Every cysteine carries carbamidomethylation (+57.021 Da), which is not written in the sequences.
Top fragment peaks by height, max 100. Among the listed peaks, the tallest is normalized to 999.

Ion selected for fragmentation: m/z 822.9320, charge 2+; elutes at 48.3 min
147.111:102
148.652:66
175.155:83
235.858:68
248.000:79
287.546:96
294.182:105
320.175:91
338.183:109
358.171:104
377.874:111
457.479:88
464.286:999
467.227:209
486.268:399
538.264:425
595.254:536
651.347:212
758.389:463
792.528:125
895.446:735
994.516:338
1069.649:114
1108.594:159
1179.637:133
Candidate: SLHEALVHGGVANNAR
P(correct): 90%
PTMs: none
Calculated monoisotopic mass: 1643.8492 Da
Mass error: +0.1 ppm
Matched intensity: 43%
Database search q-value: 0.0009
Stretches of unproven order: S1-H3, G9-R16
Ion assignments:
320.175  b3-H2O
338.183  b3
467.227  b4
538.264  b5
651.347  b6
758.389  y8
895.446  y9
994.516  y10

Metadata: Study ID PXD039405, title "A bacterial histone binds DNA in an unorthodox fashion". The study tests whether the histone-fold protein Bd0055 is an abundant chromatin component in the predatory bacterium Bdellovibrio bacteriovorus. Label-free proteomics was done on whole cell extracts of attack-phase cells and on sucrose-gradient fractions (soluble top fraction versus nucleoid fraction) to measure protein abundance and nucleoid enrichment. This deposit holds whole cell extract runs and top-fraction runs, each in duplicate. Sample conditions: organism: Bdellovibrio bacteriovorus; material: cells; extract: whole cell extract; method: Q Exactive, HCD, 120 min gradient. The digestion used trypsin. Frag. method: HCD.